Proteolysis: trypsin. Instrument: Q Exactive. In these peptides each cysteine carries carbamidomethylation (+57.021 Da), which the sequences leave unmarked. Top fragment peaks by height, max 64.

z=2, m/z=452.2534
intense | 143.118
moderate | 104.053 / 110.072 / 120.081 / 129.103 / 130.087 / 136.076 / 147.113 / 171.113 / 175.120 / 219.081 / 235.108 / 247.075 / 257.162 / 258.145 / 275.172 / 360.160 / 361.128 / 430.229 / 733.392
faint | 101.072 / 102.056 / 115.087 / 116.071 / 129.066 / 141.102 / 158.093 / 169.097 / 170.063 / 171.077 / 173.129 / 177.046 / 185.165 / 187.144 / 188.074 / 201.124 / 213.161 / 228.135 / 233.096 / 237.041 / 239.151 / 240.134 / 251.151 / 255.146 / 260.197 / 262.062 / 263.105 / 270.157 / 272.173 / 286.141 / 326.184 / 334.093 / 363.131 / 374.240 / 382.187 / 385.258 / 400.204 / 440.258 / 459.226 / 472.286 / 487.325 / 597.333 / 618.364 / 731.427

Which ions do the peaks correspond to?
y1 +K at 147.113, y2 +Q at 275.172, y3 +V at 374.240, y4 +L at 487.325, y5 +M at 618.364, y6 +D at 733.392, b2 +AV at 171.113, b3 +D at 286.141, y1-H2O at 129.103, y1-NH3 at 130.087, y2-H2O at 257.162, a2 at 143.118, a3 at 258.145, int DML at 360.160, int VDML at 459.226, imm Q at 101.072, imm M at 104.053

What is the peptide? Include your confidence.
1) AVDMLVQK 0.99

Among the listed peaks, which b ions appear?
b2 and b3.